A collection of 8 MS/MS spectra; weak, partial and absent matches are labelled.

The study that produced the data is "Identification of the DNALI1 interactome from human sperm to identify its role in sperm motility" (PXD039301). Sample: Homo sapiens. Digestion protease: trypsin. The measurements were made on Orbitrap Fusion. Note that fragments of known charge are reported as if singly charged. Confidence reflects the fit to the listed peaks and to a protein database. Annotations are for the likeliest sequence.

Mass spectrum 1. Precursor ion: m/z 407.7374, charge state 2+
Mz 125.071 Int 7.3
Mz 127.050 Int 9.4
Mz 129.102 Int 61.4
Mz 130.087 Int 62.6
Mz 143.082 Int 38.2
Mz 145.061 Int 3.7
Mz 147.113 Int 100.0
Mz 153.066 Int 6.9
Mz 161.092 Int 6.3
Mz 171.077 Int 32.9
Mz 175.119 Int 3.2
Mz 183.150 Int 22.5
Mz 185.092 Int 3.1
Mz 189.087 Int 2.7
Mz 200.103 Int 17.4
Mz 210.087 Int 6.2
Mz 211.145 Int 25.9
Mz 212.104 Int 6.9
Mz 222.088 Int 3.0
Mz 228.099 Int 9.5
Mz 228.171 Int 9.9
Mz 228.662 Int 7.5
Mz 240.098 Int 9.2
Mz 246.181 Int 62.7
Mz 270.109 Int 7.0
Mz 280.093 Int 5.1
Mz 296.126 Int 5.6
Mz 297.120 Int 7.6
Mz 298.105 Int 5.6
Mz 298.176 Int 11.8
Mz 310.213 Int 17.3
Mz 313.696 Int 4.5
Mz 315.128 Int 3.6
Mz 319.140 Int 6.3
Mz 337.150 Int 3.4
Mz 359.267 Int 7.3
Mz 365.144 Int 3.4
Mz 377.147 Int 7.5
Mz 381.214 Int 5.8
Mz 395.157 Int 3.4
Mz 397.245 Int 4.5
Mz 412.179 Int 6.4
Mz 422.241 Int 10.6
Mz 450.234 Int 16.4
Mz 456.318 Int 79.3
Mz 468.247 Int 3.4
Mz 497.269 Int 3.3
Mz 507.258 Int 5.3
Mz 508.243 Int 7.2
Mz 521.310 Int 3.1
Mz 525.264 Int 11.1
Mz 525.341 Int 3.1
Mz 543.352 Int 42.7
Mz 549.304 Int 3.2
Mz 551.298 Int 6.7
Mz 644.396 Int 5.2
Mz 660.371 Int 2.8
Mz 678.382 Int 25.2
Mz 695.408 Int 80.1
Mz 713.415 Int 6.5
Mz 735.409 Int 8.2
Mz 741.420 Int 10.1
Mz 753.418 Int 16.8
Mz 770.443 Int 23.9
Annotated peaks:
- 129.102: y(1)-H2O
- 130.087: y(1)-NH3
- 143.082: a(2)
- 147.113: y(1)
- 153.066: b(2)-H2O
- 161.092: internal TS-CO
- 171.077: b(2)
- 183.150: internal PI-CO
- 185.092: internal SP
- 189.087: internal TS
- 211.145: internal PI
- 228.171: y(2)-H2O
- 228.662: y(4) 2+
- 246.181: y(2)
- 298.176: internal SPI
- 310.213: internal PIV
- 313.696: y(6)-H2O 2+
- 359.267: y(3)
- 397.245: internal SPIV
- 456.318: y(4)
- 525.341: y(5)-H2O
- 543.352: y(5)
- 644.396: y(6)
- 695.408: y(7)-H2O
- 713.415: y(7)
Proposed peptide: TS[Dehydrated]TSPIVK (moderate) or T[Dehydrated]STSPIVK (very low)
Positional isomers that this scan does not fully resolve.
Observed mass: 813.460 Da

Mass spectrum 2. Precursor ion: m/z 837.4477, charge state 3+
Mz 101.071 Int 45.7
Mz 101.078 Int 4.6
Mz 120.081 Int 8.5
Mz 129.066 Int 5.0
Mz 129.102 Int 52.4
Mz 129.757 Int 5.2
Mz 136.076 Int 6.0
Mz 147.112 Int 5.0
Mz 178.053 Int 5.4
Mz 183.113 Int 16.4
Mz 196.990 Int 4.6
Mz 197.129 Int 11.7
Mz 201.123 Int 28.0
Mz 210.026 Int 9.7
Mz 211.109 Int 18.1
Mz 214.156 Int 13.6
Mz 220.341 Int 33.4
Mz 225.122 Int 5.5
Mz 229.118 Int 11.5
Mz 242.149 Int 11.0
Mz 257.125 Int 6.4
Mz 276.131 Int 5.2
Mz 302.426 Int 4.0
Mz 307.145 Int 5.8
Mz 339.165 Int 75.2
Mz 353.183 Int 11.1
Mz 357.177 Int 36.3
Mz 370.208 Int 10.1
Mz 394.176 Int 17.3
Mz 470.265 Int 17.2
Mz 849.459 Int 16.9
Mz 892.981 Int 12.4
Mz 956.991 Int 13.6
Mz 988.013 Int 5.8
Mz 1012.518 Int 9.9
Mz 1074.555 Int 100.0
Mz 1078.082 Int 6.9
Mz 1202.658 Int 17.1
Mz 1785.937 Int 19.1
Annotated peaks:
- 101.071: Imm-Q
- 129.066: internal GA
- 129.102: y(1)-H2O
- 147.112: y(1)
- 201.123: a(2)
- 211.109: b(2)-H2O
- 214.156: internal QL-CO
- 229.118: b(2)
- 242.149: internal QL
- 257.125: internal QQ
- 307.145: y(2)
- 339.165: b(3)-H2O
- 357.177: b(3)
- 370.208: internal QLQ
- 394.176: y(3)
- 470.265: b(4)
- 849.459: y(7)
- 892.981: y(17) 2+
- 1012.518: y(19)-NH3 2+
- 1074.555: y(10)
- 1202.658: y(11)
Proposed peptide: EVQLQQSGPELVKPGASVK[Formyl]ISC[Carbamidomethyl]K (very low) or EVQLQQSGPELVKPGAS[Formyl]VKISC[Carbamidomethyl]K (very low)
Positional isomers that this scan does not fully resolve.
Observed mass: 2509.321 Da

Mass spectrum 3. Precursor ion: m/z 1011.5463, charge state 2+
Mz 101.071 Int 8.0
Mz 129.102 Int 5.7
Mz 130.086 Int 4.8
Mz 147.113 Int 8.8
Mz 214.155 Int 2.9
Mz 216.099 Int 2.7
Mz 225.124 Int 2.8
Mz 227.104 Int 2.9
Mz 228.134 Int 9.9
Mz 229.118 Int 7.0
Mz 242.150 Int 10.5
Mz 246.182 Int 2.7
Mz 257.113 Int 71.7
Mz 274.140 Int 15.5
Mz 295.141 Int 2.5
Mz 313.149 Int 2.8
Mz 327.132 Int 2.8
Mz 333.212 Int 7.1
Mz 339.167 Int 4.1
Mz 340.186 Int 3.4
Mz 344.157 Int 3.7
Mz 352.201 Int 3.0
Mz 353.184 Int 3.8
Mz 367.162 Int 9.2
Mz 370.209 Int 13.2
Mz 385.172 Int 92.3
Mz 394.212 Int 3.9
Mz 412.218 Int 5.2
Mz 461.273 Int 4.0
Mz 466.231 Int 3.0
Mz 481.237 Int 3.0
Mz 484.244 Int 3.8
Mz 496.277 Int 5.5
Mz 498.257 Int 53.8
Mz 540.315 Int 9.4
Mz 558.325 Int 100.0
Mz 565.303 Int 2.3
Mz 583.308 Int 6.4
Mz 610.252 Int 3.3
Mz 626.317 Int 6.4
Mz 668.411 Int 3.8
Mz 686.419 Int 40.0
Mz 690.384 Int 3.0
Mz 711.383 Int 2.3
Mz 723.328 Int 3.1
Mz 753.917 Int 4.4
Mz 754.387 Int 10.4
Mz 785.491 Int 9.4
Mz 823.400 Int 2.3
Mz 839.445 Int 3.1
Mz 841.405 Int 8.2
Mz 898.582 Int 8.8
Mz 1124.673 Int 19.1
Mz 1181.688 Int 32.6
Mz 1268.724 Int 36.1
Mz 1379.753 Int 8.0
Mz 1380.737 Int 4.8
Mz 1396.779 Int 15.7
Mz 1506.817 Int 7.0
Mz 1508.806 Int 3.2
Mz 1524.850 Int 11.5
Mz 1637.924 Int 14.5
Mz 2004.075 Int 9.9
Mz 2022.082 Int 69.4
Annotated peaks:
- 101.071: Imm-Q
- 129.102: y(1)-H2O
- 130.086: y(1)-NH3
- 147.113: y(1)
- 214.155: internal QL-CO
- 216.099: internal QS
- 227.104: internal PE
- 228.134: internal VQ
- 229.118: a(2)
- 242.150: internal QL
- 246.182: y(2)
- 257.113: b(2)
- 313.149: internal PGAS
- 333.212: y(3)
- 340.186: internal PEL
- 344.157: internal QQS
- 367.162: b(3)-H2O
- 370.209: internal QLQ
- 385.172: b(3)
- 412.218: internal PGASV
- 461.273: y(5)
- 481.237: b(4)-NH3
- 498.257: b(4)
- 540.315: y(6)-H2O
- 558.325: y(6)
- 626.317: b(5)
- 668.411: y(7)-H2O
- 686.419: y(7)
- 690.384: y(14)-NH3 2+
- 753.917: y(15)-H2O 2+
- 785.491: y(8)
- 823.400: b(7)-H2O
- 841.405: b(7)
- 898.582: y(9)
- 1124.673: y(11)
- 1181.688: y(12)
- 1268.724: y(13)
- 1379.753: y(14)-NH3
- 1396.779: y(14)
- 1506.817: y(15)-H2O
- 1524.850: y(15)
- 1637.924: y(16)
- 2022.082: parent
Proposed peptide: [Formyl]-EVQLQQSGPELVKPGASVK (high)
Calculated monoisotopic mass: 2021.0793 Da; Observed mass: 2021.078 Da

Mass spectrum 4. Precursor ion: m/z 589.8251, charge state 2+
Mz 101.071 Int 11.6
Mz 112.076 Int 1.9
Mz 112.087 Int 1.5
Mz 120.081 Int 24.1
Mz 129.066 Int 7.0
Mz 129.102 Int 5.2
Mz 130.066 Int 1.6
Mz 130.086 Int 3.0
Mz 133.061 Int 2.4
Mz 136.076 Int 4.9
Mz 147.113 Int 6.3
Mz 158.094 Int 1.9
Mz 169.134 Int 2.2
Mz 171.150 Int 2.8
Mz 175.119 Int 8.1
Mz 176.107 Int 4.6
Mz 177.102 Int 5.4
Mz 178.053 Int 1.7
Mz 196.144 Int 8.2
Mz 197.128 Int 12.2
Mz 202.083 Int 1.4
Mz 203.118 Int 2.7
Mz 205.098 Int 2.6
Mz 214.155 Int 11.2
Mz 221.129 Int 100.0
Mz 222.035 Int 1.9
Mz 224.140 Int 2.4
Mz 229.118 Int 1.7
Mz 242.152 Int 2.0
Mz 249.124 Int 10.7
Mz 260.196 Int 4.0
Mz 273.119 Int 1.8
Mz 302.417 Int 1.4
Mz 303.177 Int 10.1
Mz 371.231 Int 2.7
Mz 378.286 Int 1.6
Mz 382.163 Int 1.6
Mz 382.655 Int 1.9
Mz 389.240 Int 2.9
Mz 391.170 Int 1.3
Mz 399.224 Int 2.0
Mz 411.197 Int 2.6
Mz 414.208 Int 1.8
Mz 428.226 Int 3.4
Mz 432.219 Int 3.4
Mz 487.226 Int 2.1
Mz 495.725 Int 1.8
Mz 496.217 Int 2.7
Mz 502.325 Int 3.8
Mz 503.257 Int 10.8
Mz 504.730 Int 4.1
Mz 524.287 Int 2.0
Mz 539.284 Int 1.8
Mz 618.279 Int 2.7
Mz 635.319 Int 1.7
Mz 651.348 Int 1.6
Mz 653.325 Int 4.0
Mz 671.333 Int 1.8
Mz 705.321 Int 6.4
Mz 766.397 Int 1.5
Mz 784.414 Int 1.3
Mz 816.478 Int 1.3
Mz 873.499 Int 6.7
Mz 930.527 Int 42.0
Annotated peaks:
- 120.081: Imm-F
- 129.102: y(1)-H2O
- 130.086: y(1)-NH3
- 147.113: y(1)
- 177.102: internal FG-CO
- 205.098: internal FG
- 221.129: a(2)
- 249.124: b(2)
- 260.196: y(2)
- 273.119: internal GGGT
- 371.231: y(3)-H2O
- 389.240: y(3)
- 399.224: internal K[Formyl]LE
- 502.325: y(4)
- 816.478: y(7)
- 873.499: y(8)
- 930.527: y(9)
Proposed peptide: TFGGGTK[Formyl]LEIK (high)
Calculated monoisotopic mass: 1177.6343 Da; Observed mass: 1177.636 Da

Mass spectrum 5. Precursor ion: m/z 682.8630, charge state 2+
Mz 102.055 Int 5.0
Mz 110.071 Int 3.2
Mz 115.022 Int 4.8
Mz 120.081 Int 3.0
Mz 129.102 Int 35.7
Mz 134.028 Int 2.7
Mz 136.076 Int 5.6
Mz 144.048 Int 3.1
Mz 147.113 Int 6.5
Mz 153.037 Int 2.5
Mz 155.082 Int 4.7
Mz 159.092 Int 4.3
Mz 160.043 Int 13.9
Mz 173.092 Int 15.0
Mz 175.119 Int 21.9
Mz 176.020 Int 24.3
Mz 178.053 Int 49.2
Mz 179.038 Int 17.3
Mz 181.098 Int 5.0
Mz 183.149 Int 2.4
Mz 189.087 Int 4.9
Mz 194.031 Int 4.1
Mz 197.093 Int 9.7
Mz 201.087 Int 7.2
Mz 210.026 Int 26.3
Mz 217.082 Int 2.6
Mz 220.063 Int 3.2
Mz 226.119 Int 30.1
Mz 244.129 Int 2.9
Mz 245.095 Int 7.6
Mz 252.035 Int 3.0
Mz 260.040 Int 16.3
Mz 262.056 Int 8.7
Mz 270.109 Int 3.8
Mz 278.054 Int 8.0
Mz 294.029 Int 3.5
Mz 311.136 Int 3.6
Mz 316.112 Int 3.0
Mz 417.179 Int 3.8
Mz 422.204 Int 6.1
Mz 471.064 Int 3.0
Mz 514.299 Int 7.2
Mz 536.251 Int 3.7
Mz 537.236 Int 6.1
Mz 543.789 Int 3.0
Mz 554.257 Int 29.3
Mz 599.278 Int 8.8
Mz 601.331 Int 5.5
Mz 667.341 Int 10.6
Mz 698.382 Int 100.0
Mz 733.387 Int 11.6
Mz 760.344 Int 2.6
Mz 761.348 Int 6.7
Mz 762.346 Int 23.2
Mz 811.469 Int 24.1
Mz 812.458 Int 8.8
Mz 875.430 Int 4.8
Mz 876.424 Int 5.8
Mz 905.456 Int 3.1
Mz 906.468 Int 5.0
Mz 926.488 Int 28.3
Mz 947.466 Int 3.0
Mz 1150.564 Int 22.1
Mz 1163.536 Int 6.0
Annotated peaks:
- 102.055: Imm-E
- 175.119: y(1)
- 197.093: b(2)
- 311.136: b(3)
- 422.204: b(4)-NH3
- 514.299: y(4)
- 536.251: b(5)-H2O
- 537.236: b(5)-NH3
- 554.257: b(5)
- 601.331: y(5)
- 667.341: b(6)
- 698.382: y(6)
- 811.469: y(7)
- 926.488: y(8)
Proposed peptide: VN[Ammonia-loss]NKDLPSPIER (low) or VNN[Ammonia-loss]KDLPSPIER (very low)
Positional isomers that this scan does not fully resolve.
Observed mass: 1363.711 Da

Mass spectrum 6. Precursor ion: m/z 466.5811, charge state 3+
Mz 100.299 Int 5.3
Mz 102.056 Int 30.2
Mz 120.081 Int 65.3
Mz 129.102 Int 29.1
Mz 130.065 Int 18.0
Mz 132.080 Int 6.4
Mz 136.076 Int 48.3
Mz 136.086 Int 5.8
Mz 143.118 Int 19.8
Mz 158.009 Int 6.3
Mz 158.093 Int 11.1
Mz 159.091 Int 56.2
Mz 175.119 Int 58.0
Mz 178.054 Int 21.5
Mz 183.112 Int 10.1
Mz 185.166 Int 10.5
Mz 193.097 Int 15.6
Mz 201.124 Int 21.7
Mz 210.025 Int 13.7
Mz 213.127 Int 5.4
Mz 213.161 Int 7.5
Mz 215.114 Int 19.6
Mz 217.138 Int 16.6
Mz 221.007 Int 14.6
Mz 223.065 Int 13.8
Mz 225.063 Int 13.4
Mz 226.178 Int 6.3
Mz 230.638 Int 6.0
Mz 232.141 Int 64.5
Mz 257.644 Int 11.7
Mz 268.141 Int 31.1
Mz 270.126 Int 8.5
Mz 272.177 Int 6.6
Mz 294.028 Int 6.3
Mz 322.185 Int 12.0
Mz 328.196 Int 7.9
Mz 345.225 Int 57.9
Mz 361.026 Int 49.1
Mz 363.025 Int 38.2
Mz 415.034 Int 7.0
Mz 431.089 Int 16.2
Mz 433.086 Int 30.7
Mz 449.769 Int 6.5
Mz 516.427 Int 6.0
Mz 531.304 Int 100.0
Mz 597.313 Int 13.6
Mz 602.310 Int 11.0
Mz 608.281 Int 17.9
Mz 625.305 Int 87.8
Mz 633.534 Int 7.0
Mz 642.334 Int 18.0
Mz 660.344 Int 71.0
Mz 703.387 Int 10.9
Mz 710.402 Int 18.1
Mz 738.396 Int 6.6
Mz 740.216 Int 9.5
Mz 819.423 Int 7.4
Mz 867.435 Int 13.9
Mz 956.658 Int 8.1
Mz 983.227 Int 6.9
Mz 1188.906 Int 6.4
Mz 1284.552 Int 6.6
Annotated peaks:
- 102.056: Imm-E
- 158.093: y(1)-NH3
- 159.091: Imm-W
- 175.119: y(1)
- 215.114: y(2)-NH3
- 232.141: y(2)
- 257.644: y(4)-NH3 2+
- 268.141: b(2)-NH3
- 328.196: y(3)-NH3
- 345.225: y(3)
- 531.304: y(4)
- 597.313: a(6)
- 608.281: b(6)-NH3
- 625.305: b(6)
- 642.334: y(5)-H2O
- 660.344: y(5)
- 738.396: b(7)
- 867.435: b(8)
Proposed peptide: QRPGQ[Deamidated]GLEWIGR (moderate) or Q[Deamidated]RPGQGLEWIGR (very low)
Positional isomers that this scan does not fully resolve.
Observed mass: 1396.721 Da

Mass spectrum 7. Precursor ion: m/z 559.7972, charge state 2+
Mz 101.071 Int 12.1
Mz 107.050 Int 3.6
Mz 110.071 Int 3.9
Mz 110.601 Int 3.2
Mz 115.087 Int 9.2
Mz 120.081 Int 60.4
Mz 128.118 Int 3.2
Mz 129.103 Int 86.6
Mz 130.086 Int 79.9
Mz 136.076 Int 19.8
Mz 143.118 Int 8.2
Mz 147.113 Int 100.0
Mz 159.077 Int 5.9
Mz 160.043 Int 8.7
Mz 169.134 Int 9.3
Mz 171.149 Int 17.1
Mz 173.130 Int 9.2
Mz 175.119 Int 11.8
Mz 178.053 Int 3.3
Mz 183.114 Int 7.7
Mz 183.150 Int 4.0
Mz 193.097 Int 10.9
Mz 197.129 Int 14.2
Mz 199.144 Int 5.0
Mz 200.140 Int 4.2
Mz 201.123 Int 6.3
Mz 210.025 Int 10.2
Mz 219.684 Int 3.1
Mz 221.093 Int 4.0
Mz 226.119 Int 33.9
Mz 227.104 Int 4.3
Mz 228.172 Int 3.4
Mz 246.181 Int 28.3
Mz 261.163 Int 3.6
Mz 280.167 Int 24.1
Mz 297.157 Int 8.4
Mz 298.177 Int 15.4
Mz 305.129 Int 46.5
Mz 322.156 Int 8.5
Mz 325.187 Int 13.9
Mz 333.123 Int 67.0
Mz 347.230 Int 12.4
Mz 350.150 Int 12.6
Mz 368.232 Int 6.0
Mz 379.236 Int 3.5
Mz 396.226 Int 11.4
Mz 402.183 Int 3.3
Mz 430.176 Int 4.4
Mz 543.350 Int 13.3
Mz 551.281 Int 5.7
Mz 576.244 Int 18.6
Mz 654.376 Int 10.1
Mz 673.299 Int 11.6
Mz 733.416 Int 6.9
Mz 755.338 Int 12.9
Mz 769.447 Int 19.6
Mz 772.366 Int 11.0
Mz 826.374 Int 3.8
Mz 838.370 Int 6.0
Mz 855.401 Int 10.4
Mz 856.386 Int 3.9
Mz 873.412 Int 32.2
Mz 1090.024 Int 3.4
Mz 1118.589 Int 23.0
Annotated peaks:
- 120.081: Imm-F
- 129.103: y(1)-H2O
- 130.086: y(1)-NH3
- 136.076: Imm-Y
- 147.113: y(1)
- 169.134: internal PV-CO
- 173.130: internal VT-CO
- 183.114: internal VT-H2O
- 193.097: a(2)
- 197.129: internal PV
- 201.123: internal VT
- 221.093: b(2)
- 228.172: y(2)-H2O
- 246.181: y(2)
- 280.167: internal PVT-H2O
- 298.177: internal PVT
- 347.230: y(3)
- 350.150: b(3)-H2O
- 543.350: y(5)
- 551.281: parent-NH3 2+
- 576.244: b(5)
- 654.376: y(6)
- 673.299: b(6)
- 772.366: b(7)
- 855.401: b(8)-H2O
- 873.412: b(8)
- 1118.589: parent
Proposed peptide: GYFPE[Dehydrated]PVTVK (low)
Observed mass: 1117.580 Da

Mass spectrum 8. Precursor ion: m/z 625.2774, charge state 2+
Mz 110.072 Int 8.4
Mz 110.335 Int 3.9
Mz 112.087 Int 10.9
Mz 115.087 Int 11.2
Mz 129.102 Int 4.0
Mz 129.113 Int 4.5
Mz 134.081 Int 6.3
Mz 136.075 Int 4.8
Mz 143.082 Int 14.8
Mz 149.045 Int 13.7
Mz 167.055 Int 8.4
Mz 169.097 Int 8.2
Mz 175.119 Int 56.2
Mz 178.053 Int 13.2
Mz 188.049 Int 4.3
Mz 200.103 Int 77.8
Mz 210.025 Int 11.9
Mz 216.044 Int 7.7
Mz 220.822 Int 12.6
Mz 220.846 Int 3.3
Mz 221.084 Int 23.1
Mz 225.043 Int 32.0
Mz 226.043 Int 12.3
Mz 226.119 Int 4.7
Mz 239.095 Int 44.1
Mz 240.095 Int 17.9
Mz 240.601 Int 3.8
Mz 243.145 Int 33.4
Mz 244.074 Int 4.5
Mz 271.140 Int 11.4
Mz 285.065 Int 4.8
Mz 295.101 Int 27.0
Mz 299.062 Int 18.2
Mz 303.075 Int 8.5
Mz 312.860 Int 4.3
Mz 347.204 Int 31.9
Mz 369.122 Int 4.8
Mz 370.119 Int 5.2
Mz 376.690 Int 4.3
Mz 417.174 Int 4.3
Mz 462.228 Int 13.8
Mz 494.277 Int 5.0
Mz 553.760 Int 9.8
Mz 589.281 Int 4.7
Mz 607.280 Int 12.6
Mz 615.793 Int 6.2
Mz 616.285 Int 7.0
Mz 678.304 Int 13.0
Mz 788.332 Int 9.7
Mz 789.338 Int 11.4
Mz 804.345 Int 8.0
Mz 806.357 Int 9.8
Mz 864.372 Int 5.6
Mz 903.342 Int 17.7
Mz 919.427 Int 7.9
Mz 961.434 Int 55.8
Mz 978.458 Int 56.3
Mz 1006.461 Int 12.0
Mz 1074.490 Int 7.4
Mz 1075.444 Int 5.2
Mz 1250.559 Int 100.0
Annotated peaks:
- 112.087: Imm-R-NH3
- 129.113: Imm-R
- 175.119: y(1)
- 244.074: b(2)-H2O
- 347.204: y(3)
- 462.228: y(4)
- 616.285: parent-H2O 2+
- 678.304: y(6)
- 788.332: b(7)
- 789.338: y(7)-NH3
- 806.357: y(7)
- 903.342: b(8)
- 1075.444: b(10)
Proposed peptide: M[Oxidation]NS[Dehydrated]LQTDDTAR (moderate)
Observed mass: 1248.540 Da